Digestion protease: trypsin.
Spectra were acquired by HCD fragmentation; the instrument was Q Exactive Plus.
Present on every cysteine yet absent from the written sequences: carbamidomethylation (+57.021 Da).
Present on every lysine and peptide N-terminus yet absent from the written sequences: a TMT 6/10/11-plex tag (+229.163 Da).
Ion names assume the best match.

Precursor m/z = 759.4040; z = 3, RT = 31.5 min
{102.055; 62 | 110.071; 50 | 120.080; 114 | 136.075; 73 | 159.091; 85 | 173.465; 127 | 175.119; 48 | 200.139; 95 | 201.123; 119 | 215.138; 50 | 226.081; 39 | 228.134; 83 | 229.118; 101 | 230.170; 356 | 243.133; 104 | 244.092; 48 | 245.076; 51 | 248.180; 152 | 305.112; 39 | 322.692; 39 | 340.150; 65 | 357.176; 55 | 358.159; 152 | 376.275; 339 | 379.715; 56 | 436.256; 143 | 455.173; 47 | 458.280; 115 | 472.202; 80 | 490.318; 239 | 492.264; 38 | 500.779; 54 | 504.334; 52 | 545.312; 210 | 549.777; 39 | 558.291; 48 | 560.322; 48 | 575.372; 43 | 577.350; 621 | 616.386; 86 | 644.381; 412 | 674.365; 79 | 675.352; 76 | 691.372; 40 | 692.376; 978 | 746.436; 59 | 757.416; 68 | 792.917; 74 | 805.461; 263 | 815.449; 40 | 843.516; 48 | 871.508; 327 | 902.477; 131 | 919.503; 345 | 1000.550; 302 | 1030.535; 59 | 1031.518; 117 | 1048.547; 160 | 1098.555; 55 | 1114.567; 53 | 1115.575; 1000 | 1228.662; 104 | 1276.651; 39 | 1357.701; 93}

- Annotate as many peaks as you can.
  [(102.055, "immonium E"), (200.139, "int(NL-CO)"), (201.123, "int(DL-CO)"), (215.138, "int(LE-CO)"), (226.081, "int(EN-H2O)"), (228.134, "int(NL)"), (229.118, "int(DL)"), (230.170, "tag ion"), (243.133, "int(LE)"), (244.092, "int(EN)"), (245.076, "int(ED)"), (340.150, "int(LED-H2O)"), (357.176, "int(NLE)"), (358.159, "int(LED)"), (376.275, "y1"), (458.280, "b2"), (472.202, "int(NLED)"), (490.318, "y2"), (545.312, "b3"), (560.322, "y3-NH3"), (577.350, "y3"), (616.386, "a4"), (644.381, "b4"), (674.365, "y4-H2O"), (675.352, "y4-NH3"), (692.376, "y4"), (805.461, "y5"), (843.516, "a6"), (871.508, "b6"), (902.477, "y6-NH3"), (919.503, "y6"), (1000.550, "b7"), (1030.535, "y7-H2O"), (1031.518, "y7-NH3"), (1048.547, "y7"), (1098.555, "b8-NH3"), (1115.575, "b8"), (1228.662, "b9"), (1276.651, "y9"), (1357.701, "b10")]

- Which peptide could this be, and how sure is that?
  {"LDSVNLEDLENLDSNK": 0.99}